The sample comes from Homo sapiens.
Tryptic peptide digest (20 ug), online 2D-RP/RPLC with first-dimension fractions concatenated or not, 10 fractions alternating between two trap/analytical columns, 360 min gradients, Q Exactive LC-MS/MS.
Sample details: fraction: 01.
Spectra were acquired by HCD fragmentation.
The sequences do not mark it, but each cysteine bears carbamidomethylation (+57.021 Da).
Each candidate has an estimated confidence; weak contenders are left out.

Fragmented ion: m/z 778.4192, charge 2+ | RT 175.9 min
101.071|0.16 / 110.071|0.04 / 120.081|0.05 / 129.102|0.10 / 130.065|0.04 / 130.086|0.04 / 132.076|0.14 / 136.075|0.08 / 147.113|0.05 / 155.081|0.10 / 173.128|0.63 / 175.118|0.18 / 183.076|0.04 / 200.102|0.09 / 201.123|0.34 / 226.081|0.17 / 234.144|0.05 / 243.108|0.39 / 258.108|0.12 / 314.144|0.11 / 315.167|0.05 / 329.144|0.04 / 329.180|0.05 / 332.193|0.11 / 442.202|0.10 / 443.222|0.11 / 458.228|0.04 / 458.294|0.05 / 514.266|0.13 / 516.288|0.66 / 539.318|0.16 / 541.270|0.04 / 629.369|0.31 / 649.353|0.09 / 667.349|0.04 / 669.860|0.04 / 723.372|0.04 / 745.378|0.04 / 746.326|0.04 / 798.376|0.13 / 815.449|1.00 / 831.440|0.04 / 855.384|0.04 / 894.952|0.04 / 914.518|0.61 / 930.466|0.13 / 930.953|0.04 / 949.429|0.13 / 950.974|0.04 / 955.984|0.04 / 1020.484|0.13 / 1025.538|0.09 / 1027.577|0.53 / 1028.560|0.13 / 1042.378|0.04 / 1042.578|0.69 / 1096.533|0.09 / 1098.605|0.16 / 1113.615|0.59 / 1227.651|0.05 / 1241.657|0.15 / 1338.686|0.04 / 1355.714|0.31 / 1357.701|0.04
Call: TVNQAQVWIGGNLR 99%
Molecular formula: C68H110N22O20 | Monoisotopic mass: 1554.8267 Da | Mass error: -1.8 ppm | Matched intensity: 66% | Order taken from the database: T1-V2, G10-L13
Peaks accounted for: 175.118 [y1+ +R] | 516.288 [y5+] | 629.369 [y6+ +I] | 815.449 [y7+ +W] | 914.518 [y8+ +V] | 1042.578 [y9+ +Q] | 1113.615 [y10+ +A] | 1241.657 [y11+ +Q] | 1355.714 [y12+ +N] | 201.123 [b2+ +TV] | 315.167 [b3+ +N] | 443.222 [b4+ +Q] | 514.266 [b5+ +A] | 1025.538 [y9-NH3+] | 1338.686 [y12-NH3+] | 723.372 [b7-H2O+] | 173.128 [a2+] | 200.102 [int QA] | 243.108 [int NQ] | 314.144 [int NQA] | 442.202 [int NQAQ] | 101.071 [imm. Q]